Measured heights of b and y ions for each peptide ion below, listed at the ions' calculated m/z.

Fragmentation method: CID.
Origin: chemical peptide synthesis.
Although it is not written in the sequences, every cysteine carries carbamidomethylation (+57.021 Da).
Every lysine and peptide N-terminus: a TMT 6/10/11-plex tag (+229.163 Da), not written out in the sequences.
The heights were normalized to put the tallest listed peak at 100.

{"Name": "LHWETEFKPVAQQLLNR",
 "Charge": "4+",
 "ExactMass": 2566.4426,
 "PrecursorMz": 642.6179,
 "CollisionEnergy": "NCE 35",
 "msms": {"240.660": [1, "b2(2+)"], "289.162": [3, "y2"], "333.700": [13, "b3(2+)"], "343.254": [6, "b1"], "386.227": [2, "y6(2+)"], "398.221": [40, "b4(2+)"], "402.246": [10, "y3"], "421.746": [3, "y7(2+)"], "448.745": [11, "b5(2+)"], "480.313": [42, "b2"], "510.622": [100, "b8(3+)"], "513.266": [20, "b6(2+)"], "515.330": [14, "y4"], "519.806": [10, "y9(2+)"], "542.973": [5, "b9(3+)"], "575.996": [15, "b10(3+)"], "586.801": [8, "b7(2+)"], "591.679": [3, "y13(3+)"], "599.675": [8, "b11(3+)"], "666.393": [6, "b3"], "685.047": [7, "b13(3+)"], "696.719": [7, "y15(3+)"], "698.435": [19, "y10(2+)"], "722.742": [8, "b14(3+)"], "765.429": [54, "b8(2+)"], "771.447": [29, "y6"], "795.435": [7, "b4"], "798.451": [2, "b16(3+)"], "836.491": [19, "y12(2+)"], "842.484": [16, "y7"], "863.490": [8, "b10(2+)"], "887.015": [70, "y13(2+)"], "896.483": [1, "b5"], "899.009": [9, "b11(2+)"], "941.553": [2, "y8"], "951.536": [16, "y14(2+)"], "963.038": [5, "b12(2+)"], "1025.525": [1, "b6"], "1027.067": [2, "b13(2+)"], "1038.605": [29, "y9"], "1044.576": [1, "y15(2+)"]}}

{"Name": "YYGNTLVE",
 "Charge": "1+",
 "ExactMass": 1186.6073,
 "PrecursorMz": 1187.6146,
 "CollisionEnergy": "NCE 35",
 "msms": {"393.234": [5, "b1"], "556.297": [8, "b2"], "613.318": [5, "b3"], "727.361": [14, "b4"], "795.388": [2, "y7"], "828.409": [30, "b5"], "941.493": [67, "b6"], "1040.561": [100, "b7"]}}

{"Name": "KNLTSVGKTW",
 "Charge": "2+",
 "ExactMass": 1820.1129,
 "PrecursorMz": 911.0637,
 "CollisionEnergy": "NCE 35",
 "msms": {"501.821": [1, "b5(2+)"], "551.355": [2, "b6(2+)"], "579.866": [1, "b7(2+)"], "587.428": [21, "b1"], "663.403": [5, "y3"], "701.471": [18, "b2"], "720.424": [38, "y4"], "758.495": [100, "b8(2+)"], "809.019": [76, "b9(2+)"], "814.555": [22, "b3"], "819.493": [15, "y5"], "915.603": [5, "b4"], "1002.635": [16, "b5"], "1007.572": [23, "y7"], "1101.703": [21, "b6"], "1120.656": [11, "y8"], "1158.725": [9, "b7"], "1234.699": [25, "y9"]}}

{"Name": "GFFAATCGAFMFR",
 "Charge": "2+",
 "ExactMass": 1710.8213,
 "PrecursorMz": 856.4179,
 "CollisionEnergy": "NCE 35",
 "msms": {"287.192": [19, "b1"], "322.187": [4, "y2"], "364.681": [1, "y6(2+)"], "434.260": [67, "b2"], "444.696": [3, "y7(2+)"], "453.228": [8, "y3"], "495.220": [3, "y8(2+)"], "530.739": [2, "y9(2+)"], "566.257": [2, "y10(2+)"], "581.328": [88, "b3"], "600.296": [11, "y4"], "652.366": [100, "b4"], "671.333": [18, "y5"], "713.326": [13, "y12(2+)"], "723.403": [74, "b5"], "728.355": [49, "y6"], "824.450": [77, "b6"], "888.385": [71, "y7"], "984.481": [26, "b7"], "989.433": [63, "y8"], "1041.503": [28, "b8"], "1060.470": [81, "y9"], "1112.540": [54, "b9"], "1131.507": [81, "y10"], "1259.608": [35, "b10"], "1278.576": [55, "y11"], "1390.649": [22, "b11"], "1425.644": [15, "y12"], "1537.717": [17, "b12"]}}

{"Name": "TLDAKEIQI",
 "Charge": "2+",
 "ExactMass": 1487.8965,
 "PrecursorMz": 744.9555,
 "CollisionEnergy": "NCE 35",
 "msms": {"331.218": [5, "b1"], "373.245": [3, "y3"], "444.302": [4, "b2"], "494.316": [9, "b5(2+)"], "502.287": [10, "y4"], "558.837": [24, "b6(2+)"], "559.329": [67, "b3"], "615.379": [42, "b7(2+)"], "630.366": [4, "b4"], "679.408": [100, "b8(2+)"], "859.545": [3, "y5"], "930.582": [36, "y6"], "987.624": [17, "b5"], "1045.609": [5, "y7"], "1116.667": [8, "b6"], "1158.693": [5, "y8"], "1229.751": [4, "b7"]}}

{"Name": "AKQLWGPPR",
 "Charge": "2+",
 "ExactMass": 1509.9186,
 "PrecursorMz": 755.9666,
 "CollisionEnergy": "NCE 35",
 "msms": {"272.172": [2, "y2"], "301.207": [10, "b1"], "369.224": [17, "y3"], "426.246": [38, "y4"], "427.238": [10, "y7(2+)"], "450.308": [19, "b4(2+)"], "543.347": [29, "b5(2+)"], "571.858": [48, "b6(2+)"], "605.867": [26, "y8(2+)"], "612.325": [38, "y5"], "620.384": [55, "b7(2+)"], "658.465": [26, "b2"], "668.911": [38, "b8(2+)"], "725.409": [100, "y6"], "786.524": [31, "b3"], "853.468": [26, "y7"], "899.608": [43, "b4"], "1085.687": [64, "b5"], "1142.709": [71, "b6"], "1210.726": [21, "y8"], "1239.761": [7, "b7"], "1336.814": [24, "b8"]}}

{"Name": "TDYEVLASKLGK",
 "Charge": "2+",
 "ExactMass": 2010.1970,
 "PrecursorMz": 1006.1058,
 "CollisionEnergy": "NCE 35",
 "msms": {"331.218": [7, "b1"], "376.276": [43, "y1"], "433.297": [34, "y2"], "446.245": [72, "b2"], "531.358": [2, "y6(2+)"], "546.381": [33, "y3"], "587.900": [9, "y7(2+)"], "609.308": [16, "b3"], "637.434": [20, "y8(2+)"], "701.955": [10, "y9(2+)"], "733.419": [21, "b9(2+)"], "738.351": [76, "b4"], "783.487": [100, "y10(2+)"], "789.961": [22, "b10(2+)"], "818.472": [15, "b11(2+)"], "837.419": [73, "b5"], "841.000": [24, "y11(2+)"], "903.639": [43, "y4"], "950.503": [90, "b6"], "990.671": [83, "y5"], "1021.540": [36, "b7"], "1061.708": [74, "y6"], "1108.572": [16, "b8"], "1174.792": [80, "y7"], "1273.861": [45, "y8"], "1402.903": [28, "y9"], "1465.830": [26, "b9"], "1565.967": [77, "y10"], "1578.914": [36, "b10"], "1635.936": [14, "b11"], "1680.994": [14, "y11"]}}

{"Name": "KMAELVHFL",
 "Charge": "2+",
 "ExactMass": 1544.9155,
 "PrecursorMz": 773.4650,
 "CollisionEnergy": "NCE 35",
 "msms": {"416.229": [10, "y3"], "459.778": [6, "b4(2+)"], "515.298": [2, "y4"], "516.320": [16, "b5(2+)"], "565.854": [43, "b6(2+)"], "587.428": [2, "b1"], "628.382": [2, "y5"], "634.383": [100, "b7(2+)"], "707.918": [40, "b8(2+)"], "718.469": [2, "b2"], "789.506": [1, "b3"], "918.548": [7, "b4"], "1031.632": [12, "b5"], "1130.701": [41, "b6"]}}

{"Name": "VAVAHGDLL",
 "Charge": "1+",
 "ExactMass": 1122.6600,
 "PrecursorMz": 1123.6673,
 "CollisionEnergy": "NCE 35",
 "msms": {"329.239": [4, "b1"], "400.276": [14, "b2"], "499.344": [28, "b3"], "554.293": [7, "y5"], "570.381": [39, "b4"], "625.330": [6, "y6"], "707.440": [30, "b5"], "724.399": [4, "y7"], "764.462": [10, "b6"], "795.436": [16, "y8"], "879.489": [100, "b7"], "992.573": [66, "b8"]}}

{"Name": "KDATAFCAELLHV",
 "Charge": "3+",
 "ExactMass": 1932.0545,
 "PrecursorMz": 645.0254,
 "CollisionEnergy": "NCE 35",
 "msms": {"255.145": [9, "y2"], "351.731": [7, "b2(2+)"], "368.229": [2, "y3"], "387.250": [2, "b3(2+)"], "437.774": [1, "b4(2+)"], "473.292": [4, "b5(2+)"], "481.313": [1, "y4"], "530.268": [1, "y9(2+)"], "546.826": [5, "b6(2+)"], "580.792": [2, "y10(2+)"], "587.428": [3, "b1"], "610.356": [1, "y5"], "616.311": [3, "y11(2+)"], "626.842": [8, "b7(2+)"], "662.360": [10, "b8(2+)"], "681.393": [1, "y6"], "702.455": [2, "b2"], "726.881": [77, "b9(2+)"], "773.492": [1, "b3"], "783.424": [100, "b10(2+)"], "839.966": [69, "b11(2+)"], "841.424": [12, "y7"], "1231.614": [1, "y11"]}}